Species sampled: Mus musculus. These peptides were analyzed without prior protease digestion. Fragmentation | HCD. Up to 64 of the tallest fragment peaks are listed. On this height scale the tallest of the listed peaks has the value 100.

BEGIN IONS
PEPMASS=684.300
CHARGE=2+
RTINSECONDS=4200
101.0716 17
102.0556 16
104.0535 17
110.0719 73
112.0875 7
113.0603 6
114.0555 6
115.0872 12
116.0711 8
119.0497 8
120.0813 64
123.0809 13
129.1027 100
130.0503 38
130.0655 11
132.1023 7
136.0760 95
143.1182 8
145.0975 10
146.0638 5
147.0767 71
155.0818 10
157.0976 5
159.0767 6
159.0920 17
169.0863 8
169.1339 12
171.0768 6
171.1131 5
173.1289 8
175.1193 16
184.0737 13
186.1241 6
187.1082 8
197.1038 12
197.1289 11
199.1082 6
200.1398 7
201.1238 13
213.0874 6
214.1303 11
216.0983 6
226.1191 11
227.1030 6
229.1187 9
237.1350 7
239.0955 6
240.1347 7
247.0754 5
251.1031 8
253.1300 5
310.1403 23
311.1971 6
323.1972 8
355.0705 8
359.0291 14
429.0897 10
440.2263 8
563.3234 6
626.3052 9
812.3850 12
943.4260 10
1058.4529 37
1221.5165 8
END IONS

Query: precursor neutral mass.
The calculation (m/z − 1.00728) × 2 returns 1366.585 Da.

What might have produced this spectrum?
GRPEWWMDYQ
Certainty: 0.99

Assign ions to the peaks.
147.0767 (y1), 310.1403 (y2), 214.1303 (b2), 440.2263 (b4), 626.3052 (b5), 812.3850 (b6), 943.4260 (b7), 1058.4529 (b8), 1221.5165 (b9), 130.0503 (y1-NH3), 197.1038 (b2-NH3), 101.0716 (immonium Q), 102.0556 (immonium E), 104.0535 (immonium M), 112.0875 (immonium R-NH3), 136.0760 (immonium Y), 159.0920 (immonium W)